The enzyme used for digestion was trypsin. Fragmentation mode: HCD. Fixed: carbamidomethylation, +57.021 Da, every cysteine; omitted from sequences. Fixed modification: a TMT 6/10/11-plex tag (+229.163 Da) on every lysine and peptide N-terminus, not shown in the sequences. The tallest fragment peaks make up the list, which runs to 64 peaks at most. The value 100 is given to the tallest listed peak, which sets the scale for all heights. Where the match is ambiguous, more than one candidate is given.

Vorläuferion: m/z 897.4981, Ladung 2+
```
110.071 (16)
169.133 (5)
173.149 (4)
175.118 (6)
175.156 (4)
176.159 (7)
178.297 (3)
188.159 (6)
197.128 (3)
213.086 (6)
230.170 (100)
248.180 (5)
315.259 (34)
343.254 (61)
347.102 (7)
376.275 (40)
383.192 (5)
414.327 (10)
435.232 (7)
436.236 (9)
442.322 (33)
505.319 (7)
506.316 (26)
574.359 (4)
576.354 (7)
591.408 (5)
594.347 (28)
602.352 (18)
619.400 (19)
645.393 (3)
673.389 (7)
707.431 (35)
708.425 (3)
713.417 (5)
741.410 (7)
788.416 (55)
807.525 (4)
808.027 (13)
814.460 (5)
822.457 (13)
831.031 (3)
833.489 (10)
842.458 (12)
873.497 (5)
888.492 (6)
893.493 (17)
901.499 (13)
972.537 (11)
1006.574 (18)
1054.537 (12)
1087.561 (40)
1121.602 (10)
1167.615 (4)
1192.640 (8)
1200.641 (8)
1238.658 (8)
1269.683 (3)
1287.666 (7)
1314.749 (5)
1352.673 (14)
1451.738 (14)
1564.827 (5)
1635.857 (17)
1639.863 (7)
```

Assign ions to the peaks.
m/z 230.170: cleaved tag
m/z 315.259: a1
m/z 343.254: b1
m/z 347.102: internal CAD
m/z 376.275: y1
m/z 414.327: a2
m/z 442.322: b2
m/z 574.359: a3
m/z 594.347: y3
m/z 602.352: b3
m/z 645.393: a4
m/z 673.389: b4
m/z 707.431: y4
m/z 788.416: b5
m/z 822.457: y5
m/z 888.492: prec-H2O++
m/z 893.493: y6
m/z 901.499: b6
m/z 972.537: b7
m/z 1006.574: y7
m/z 1087.561: b8
m/z 1121.602: y8
m/z 1192.640: y9
m/z 1200.641: b9
m/z 1352.673: y10
m/z 1451.738: y11

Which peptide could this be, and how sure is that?
LVCADIADISMK - confident

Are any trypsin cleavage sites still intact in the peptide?
Missed sites: 0.